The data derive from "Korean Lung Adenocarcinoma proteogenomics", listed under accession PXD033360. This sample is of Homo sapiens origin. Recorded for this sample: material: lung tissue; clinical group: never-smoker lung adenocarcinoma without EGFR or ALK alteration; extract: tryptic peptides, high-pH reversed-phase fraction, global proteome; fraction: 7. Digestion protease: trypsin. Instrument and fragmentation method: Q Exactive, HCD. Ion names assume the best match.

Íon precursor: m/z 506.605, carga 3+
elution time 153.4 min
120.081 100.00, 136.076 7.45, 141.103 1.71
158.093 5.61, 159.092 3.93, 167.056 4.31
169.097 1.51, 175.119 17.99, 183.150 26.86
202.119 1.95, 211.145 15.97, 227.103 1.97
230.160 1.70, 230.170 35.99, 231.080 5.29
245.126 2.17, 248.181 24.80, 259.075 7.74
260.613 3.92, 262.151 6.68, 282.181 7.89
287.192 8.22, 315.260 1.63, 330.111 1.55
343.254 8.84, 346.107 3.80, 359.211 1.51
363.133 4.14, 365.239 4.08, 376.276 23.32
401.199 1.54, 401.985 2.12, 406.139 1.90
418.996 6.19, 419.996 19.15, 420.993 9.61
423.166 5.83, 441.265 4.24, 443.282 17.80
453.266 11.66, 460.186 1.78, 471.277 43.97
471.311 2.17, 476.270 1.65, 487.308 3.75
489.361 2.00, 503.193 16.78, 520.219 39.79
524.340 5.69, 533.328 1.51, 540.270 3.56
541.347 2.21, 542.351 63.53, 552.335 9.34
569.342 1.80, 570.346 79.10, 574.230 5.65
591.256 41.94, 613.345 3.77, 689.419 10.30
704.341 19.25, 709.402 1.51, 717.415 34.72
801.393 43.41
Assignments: no ion series assigned
Proposed sequence: unassigned
Observed mass: 1516.793 Da